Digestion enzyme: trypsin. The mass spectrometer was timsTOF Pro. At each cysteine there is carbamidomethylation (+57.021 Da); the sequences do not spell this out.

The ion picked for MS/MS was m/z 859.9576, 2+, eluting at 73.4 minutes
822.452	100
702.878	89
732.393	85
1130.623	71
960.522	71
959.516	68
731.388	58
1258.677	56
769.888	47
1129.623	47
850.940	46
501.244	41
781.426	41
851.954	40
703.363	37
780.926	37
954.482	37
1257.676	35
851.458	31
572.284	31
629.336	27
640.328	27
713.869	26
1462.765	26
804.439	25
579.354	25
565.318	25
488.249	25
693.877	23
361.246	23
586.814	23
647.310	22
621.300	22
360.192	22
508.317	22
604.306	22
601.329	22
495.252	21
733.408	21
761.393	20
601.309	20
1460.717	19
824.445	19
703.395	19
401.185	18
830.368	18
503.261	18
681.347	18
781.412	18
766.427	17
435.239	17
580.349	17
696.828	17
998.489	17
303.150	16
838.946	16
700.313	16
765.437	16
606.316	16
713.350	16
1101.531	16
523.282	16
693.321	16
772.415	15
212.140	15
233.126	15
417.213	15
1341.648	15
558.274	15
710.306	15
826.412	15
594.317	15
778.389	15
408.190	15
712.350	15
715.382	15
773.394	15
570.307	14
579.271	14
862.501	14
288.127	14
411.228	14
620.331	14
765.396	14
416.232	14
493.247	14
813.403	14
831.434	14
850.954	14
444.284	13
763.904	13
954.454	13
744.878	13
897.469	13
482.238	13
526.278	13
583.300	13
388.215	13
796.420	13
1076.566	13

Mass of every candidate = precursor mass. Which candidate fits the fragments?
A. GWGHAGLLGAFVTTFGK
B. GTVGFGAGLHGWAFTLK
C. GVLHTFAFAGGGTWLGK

The answer is GTVGFGAGLHGWAFTLK, option B. Matched b and y ions per candidate: 1 for A, 17 for B and 4 for C.

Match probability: 99%
Peak labels:
361.246,y_3
501.244,b_6-H2O
508.317,y_4
565.318,y_10++
572.284,b_7-H2O
579.354,y_5
620.331,y_12-H2O++
629.336,y_12++
647.310,b_8
693.877,y_13-H2O++
702.878,y_13++
731.388,y_14++
765.437,y_6
772.415,y_15-NH3++
780.926,y_15++
781.426,y_15++ iso1
804.439,y_7-H2O
822.452,y_7
831.434,y_16++
850.954,precursor-H2O++
897.469,b_10
954.482,b_11
959.516,y_8
960.522,y_8 iso1
1129.623,y_10
1257.676,y_12